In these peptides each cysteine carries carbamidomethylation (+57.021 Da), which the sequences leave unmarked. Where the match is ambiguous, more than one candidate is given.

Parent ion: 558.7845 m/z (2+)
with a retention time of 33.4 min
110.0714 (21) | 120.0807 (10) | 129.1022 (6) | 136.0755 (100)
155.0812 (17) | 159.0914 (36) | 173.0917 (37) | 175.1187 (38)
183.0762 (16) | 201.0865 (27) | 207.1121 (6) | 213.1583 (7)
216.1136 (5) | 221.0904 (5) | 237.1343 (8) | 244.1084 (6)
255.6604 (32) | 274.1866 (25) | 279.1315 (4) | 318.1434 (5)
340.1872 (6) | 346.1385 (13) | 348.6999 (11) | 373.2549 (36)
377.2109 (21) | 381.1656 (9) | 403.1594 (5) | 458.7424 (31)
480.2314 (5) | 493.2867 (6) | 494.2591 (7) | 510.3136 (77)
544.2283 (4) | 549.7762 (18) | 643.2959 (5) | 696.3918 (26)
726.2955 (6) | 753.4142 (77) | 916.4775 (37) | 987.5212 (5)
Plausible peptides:
1. EAYGWHVVR, secure, 99%
Mods: none
Elemental formula: C52H73N15O13
Precursor error: +2.9 ppm
Matched intensity: 93%
Cleavages seen: 8 of 8
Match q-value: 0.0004
Termini: one end was not made by the enzyme
Residues whose order the peaks leave open: none
Peaks accounted for: 110.0714 [H immonium], 136.0755 [Y immonium], 159.0914 [W immonium], 173.0917 [a2], 175.1187 [y1], 183.0762 [b2-18], 201.0865 [b2], 216.1136 [GW-28 internal], 221.0904 [YG internal], 237.1343 [HV internal], 244.1084 [GW internal], 255.6604 [y4^2+], 274.1866 [y2], 340.1872 [y5-17^2+], 346.1385 [b3-18], 348.6999 [y5^2+], 373.2549 [y3], 377.2109 [y6^2+], 381.1656 [GWH internal], 403.1594 [b4-18], 458.7424 [y7^2+], 480.2314 [GWHV internal], 493.2867 [y4-17], 494.2591 [y8^2+], 510.3136 [y4], 544.2283 [YGWH internal], 549.7762 [precursor-18^2+], 696.3918 [y5], 726.2955 [b6-18], 753.4142 [y6], 916.4775 [y7], 987.5212 [y8]

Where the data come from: Proteolysis: trypsin. The mass spectrometer used was Q Exactive, with HCD as the fragmentation method.